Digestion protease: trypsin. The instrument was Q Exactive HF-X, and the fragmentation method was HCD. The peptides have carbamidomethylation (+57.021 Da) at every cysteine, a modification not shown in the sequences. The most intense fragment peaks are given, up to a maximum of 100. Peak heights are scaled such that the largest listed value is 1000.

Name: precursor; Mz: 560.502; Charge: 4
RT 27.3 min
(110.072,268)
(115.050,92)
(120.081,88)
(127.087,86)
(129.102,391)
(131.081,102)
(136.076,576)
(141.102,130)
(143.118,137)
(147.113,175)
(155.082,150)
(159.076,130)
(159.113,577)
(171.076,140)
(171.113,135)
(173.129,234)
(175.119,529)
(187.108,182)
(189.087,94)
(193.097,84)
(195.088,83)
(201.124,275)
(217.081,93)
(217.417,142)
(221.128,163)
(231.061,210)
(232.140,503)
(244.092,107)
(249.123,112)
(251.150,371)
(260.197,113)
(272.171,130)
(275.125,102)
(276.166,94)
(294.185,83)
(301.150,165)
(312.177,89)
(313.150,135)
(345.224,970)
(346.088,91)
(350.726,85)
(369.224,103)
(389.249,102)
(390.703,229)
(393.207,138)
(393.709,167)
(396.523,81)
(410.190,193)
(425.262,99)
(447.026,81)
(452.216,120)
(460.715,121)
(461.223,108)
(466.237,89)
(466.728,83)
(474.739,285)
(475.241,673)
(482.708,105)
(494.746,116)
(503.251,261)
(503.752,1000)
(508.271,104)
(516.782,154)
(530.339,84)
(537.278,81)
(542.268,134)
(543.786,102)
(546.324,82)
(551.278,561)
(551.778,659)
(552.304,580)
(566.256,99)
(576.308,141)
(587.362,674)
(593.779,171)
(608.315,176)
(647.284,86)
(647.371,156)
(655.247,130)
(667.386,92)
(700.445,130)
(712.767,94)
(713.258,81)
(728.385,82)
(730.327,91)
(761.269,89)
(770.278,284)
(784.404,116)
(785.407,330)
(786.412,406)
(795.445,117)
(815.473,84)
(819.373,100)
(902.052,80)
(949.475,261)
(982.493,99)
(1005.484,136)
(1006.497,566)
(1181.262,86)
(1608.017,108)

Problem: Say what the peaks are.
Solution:
175.119 y1 +R
232.140 y2 +G
345.224 y3 +L
587.362 y4 +K(gg)
294.185 y4^2
700.445 y5 +L
350.726 y5^2
815.473 y6 +D
187.108 b2 +SV
461.223 b4 +HH
647.284 b6 +EG
482.708 b9^2 +TTD
655.247 b12^2 +DDD
712.767 b13^2 +D
770.278 b14^2 +D
730.327 b7-H2O
761.269 b14-H2O^2
159.113 a2
346.088 int(DDD)
110.072 H immonium

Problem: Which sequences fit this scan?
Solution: SVHHEGTTDDDDDDLK(gg)LGR - secure, 99%

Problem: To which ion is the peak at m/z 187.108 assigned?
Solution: Peak m/z 187.108 -> b2: the first 2 residues (SV), charge 1+.

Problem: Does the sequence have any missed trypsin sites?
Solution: Zero.

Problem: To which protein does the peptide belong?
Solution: Amino acid transporter protein (A0A0F7SXD8), residues 35 to 53.

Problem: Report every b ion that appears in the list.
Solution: b2, b4, b6, b9, b12, b13 and b14.